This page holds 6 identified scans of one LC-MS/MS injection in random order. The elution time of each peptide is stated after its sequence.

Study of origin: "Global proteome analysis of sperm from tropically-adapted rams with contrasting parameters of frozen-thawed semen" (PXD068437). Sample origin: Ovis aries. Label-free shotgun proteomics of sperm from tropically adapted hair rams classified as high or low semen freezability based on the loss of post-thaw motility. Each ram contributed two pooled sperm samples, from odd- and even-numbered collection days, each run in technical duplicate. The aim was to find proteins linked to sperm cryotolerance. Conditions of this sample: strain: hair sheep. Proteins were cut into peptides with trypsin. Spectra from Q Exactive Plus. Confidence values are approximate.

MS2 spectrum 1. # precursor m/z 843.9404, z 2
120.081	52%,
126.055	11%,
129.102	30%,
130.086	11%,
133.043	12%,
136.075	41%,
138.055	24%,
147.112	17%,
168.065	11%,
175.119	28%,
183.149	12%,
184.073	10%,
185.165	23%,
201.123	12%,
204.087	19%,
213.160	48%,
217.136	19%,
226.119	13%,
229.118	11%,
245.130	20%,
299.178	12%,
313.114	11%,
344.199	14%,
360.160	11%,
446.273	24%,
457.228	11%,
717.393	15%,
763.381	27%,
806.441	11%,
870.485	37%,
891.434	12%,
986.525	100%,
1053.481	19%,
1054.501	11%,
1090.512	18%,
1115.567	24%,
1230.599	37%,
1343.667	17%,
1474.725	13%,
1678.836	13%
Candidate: VLMLDEPTAGVDAISR
Certainty: very high
Fragment annotation:
y(10) 986.525
b(2) 213.160
y(12) 1230.599
y(1) 175.119
y(11) 1115.567
y(4) 446.273
a(2) 185.165
y(13) 1343.667
y(7) 717.393
b(3) 344.199
y(14) 1474.725
internal MLD 360.160
Elution time: 57.5 minutes

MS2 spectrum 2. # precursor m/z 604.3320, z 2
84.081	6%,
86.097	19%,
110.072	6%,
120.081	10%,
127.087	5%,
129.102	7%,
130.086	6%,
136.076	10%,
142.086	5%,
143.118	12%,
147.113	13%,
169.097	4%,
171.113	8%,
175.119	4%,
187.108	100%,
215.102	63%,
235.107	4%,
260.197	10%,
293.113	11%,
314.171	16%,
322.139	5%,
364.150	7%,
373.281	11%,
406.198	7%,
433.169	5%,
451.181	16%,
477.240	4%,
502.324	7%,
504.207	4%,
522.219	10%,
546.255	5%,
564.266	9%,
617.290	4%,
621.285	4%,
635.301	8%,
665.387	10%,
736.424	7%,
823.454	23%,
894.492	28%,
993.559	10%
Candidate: DVVASAYEIIK
Certainty: very high
Fragment annotation:
a(2) 187.108
b(2) 215.102
y(8) 894.492
y(7) 823.454
imm(L/I) 86.097
b(3) 314.171
internal SAYE 451.181
y(1) 147.113
internal VA-CO 143.118
internal YE 293.113
y(3) 373.281
y(9) 993.559
imm(Y) 136.076
y(2) 260.197
y(5) 665.387
internal VA 171.113
internal AYE 364.150
y(6) 736.424
y(1)-H2O 129.102
y(4) 502.324
internal YEI 406.198
imm(K-NH3) 84.081
y(1)-NH3 130.086
internal SAY 322.139
internal AY 235.107
Elution time: 58.7 minutes

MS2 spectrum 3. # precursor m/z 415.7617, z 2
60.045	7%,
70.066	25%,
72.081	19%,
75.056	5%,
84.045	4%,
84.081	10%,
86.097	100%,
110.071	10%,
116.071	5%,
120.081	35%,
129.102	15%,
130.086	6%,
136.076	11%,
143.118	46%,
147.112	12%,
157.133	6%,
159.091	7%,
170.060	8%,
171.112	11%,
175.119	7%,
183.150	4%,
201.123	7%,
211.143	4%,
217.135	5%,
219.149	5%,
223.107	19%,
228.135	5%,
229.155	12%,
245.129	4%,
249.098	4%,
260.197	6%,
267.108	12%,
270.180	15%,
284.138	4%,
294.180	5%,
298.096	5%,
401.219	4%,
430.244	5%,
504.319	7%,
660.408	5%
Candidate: GIGVLMIK
Certainty: very high
Fragment annotation:
imm(L/I) 86.097
a(2) 143.118
imm(V) 72.081
internal IGV 270.180
y(1)-H2O 129.102
y(1) 147.112
b(2) 171.112
imm(K-NH3) 84.081
y(4) 504.319
y(2) 260.197
y(1)-NH3 130.086
b(3) 228.135
y(6) 660.408
internal LM-CO 217.135
internal LM 245.129
internal GVLM 401.219
Elution time: 44.5 minutes

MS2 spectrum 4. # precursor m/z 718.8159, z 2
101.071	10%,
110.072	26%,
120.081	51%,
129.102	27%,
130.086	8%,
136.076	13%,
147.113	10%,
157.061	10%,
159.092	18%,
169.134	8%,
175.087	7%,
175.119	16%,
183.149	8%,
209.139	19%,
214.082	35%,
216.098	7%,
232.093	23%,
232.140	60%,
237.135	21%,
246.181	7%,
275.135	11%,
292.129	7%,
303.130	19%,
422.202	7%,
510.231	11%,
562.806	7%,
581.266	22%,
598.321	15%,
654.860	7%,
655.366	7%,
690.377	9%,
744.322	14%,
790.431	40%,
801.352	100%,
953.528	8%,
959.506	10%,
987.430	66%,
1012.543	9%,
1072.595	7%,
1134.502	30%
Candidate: SSGAFWGYAYDGR
Certainty: very high
Fragment annotation:
y(7) 801.352
y(8) 987.430
y(2) 232.140
imm(F) 120.081
b(3)-H2O 214.082
y(9) 1134.502
b(3) 232.093
y(5) 581.266
b(4) 303.130
imm(W) 159.092
y(1) 175.119
imm(Y) 136.076
y(4) 510.231
a(4) 275.135
b(2)-H2O 157.061
internal SGA 216.098
internal GYA 292.129
Elution time: 53.2 minutes

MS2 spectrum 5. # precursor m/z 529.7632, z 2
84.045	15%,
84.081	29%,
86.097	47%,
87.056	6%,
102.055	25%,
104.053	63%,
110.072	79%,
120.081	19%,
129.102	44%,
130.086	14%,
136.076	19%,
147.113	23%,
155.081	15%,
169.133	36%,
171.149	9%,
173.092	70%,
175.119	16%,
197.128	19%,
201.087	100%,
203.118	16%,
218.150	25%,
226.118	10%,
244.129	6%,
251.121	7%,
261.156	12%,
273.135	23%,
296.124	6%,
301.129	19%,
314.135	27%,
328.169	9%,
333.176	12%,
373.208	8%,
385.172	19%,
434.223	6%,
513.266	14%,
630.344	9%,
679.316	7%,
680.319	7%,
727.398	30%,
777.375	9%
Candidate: AEMPVPTDAK
Certainty: very high
Fragment annotation:
b(2) 201.087
a(2) 173.092
imm(M) 104.053
y(1)-H2O 129.102
y(7) 727.398
imm(K-NH3) 84.081
internal PTD 314.135
imm(E) 102.055
y(2) 218.150
y(1) 147.113
internal PTDA 385.172
imm(E-H2O) 84.045
y(1)-NH3 130.086
y(5)-H2O 513.266
y(3) 333.176
y(6) 630.344
internal MPV 328.169
y(4) 434.223
internal PTD-H2O 296.124
Elution time: 30.1 minutes

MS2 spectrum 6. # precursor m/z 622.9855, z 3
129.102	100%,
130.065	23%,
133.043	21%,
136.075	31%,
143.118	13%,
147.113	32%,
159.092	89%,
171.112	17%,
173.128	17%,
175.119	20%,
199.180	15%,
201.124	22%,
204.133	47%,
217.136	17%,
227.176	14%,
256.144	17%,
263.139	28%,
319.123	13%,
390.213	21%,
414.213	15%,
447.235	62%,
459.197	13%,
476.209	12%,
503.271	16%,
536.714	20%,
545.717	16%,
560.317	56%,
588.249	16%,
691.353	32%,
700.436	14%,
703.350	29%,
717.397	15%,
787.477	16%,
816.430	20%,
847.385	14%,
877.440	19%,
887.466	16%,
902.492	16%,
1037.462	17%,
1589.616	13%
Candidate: LKPSFGSLC(+57.02)WMIGWGK
Certainty: very high
Fragment annotation:
y(1)-H2O 129.102
imm(W) 159.092
y(4) 447.235
y(5) 560.317
y(2) 204.133
y(1) 147.113
y(6) 691.353
imm(C(cam)) 133.043
y(3) 390.213
y(7) 877.440
y(8) 1037.462
b(7) 717.397
internal IGWG 414.213
Elution time: 87.0 minutes